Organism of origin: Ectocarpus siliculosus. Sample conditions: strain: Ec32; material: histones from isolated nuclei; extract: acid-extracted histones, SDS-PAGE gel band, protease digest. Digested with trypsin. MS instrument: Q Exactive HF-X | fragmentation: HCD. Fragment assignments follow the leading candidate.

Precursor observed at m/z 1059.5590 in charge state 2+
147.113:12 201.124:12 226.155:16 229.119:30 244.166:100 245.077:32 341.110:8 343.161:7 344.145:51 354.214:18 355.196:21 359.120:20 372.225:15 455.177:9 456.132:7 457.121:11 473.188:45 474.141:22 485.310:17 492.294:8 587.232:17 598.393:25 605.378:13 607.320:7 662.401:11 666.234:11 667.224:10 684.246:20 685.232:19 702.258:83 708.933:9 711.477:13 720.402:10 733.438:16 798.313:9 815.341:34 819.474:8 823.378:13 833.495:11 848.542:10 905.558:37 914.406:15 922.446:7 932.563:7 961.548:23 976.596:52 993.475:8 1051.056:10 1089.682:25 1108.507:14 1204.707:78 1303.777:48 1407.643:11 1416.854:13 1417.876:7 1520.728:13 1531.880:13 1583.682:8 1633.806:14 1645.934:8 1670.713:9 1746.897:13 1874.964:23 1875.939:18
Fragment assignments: y1 147.113 | a2 201.124 | y2-H2O 226.155 | b2 229.119 | y2 244.166 | internal DE 245.077 | internal DEN-H2O 341.110 | internal NDL 343.161 | b3 344.145 | y3-H2O 354.214 | y3-NH3 355.196 | internal DEN 359.120 | y3 372.225 | b4-H2O 455.177 | b4 473.188 | y4 485.310 | b5 587.232 | y5 598.393 | b6-H2O 684.246 | b6-NH3 685.232 | b6 702.258 | y13++ 708.933 | y6 711.477 | b7-NH3 798.313 | b7 815.341 | y7 848.542 | y8 905.558 | b8 914.406 | y9 976.596 | y10 1089.682 | y11 1204.707 | y12 1303.777 | b13 1407.643 | y13 1416.854 | b14 1520.728 | y14 1531.880 | b15 1633.806 | y15 1645.934 | b16 1746.897 | b17 1874.964
Proposed peptide: [+27.9949]-SLDENDLVDIAGHILLQPK
Match confidence: 0.85
Close rivals: none found
Formula: C93H152N24O32; Monoisotopic mass: 2117.1004 Da; Mass error: +1.4 ppm; Explained intensity: 79%; Bonds covered: 17 of 18; From protein: Photosystem II extrinsic protein V (psbV, D1J771); Protein positions: 130-148; Protein's organism: Ectocarpus siliculosus; Order not fixed by the main ion series: S1-L2